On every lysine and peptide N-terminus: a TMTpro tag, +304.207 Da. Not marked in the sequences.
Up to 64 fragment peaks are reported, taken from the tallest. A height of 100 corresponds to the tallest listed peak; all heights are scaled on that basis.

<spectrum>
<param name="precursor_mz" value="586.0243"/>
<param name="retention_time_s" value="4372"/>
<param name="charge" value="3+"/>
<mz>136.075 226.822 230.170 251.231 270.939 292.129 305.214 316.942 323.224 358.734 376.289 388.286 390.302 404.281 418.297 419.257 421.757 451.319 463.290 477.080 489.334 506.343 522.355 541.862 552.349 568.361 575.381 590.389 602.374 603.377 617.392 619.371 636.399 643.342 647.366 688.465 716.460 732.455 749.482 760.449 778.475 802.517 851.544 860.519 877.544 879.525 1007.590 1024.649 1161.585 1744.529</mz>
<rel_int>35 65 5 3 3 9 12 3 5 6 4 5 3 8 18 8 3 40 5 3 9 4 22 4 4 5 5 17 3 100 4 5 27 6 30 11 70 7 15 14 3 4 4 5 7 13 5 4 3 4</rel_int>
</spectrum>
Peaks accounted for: b3 603.38, b4 716.46, y1 451.32, imm. Y 136.08, y3 636.40, y2 522.36, b1 418.30, y4 749.48, b5 879.53, whole tag 305.21, a4 688.47, b2 489.33, int YQ 292.13, y5 877.54, y4-NH3 732.46, a3 575.38, y3-NH3 619.37, y5-NH3 860.52, b6 1007.59, a1 390.30
Best match: IANIYQLNAK
How sure: 99%
Competing matches: none found
Calculated monoisotopic mass: 1755.0540 Da
Mass error: -1.7 ppm
Intensity explained: 64%
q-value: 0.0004
Precursor neutral mass: 1755.051 Da

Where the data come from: Proteolysis was carried out with trypsin. Spectra from Orbitrap Fusion Lumos.